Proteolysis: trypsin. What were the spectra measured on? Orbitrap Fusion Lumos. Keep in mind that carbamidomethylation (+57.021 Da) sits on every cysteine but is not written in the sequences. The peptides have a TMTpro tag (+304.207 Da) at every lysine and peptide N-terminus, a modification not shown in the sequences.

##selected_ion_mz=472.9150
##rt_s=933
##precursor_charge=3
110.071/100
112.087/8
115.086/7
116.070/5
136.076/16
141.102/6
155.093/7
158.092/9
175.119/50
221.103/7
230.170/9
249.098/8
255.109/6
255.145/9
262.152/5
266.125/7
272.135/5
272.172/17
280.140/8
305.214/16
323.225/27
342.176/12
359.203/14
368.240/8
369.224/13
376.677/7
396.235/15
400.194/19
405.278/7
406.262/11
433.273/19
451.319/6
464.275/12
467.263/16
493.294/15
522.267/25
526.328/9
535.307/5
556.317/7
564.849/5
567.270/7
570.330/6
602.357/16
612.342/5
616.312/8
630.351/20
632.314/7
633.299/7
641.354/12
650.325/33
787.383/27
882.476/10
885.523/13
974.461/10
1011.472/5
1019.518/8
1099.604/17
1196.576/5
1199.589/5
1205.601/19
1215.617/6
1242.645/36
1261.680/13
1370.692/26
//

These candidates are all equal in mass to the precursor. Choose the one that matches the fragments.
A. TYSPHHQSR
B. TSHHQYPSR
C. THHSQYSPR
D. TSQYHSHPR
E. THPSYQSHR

B
The number of matched b and y ions is 4 for A, 10 for B, 7 for C, 5 for D and 3 for E.

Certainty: 99%
Peak annotations: 110.07 -> imm H, 112.09 -> imm R-NH3, 136.08 -> imm Y, 158.09 -> y1-NH3, 175.12 -> y1, 262.15 -> y2, 266.13 -> internal-HQ, 305.21 -> intact tag, 342.18 -> y3-NH3, 359.20 -> y3, 406.26 -> b1, 493.29 -> b2, 522.27 -> y4, 602.36 -> a3, 612.34 -> b3-H2O, 630.35 -> b3, 632.31 -> y5-H2O, 633.30 -> y5-NH3, 650.33 -> y5, 787.38 -> y6, 1011.47 -> y8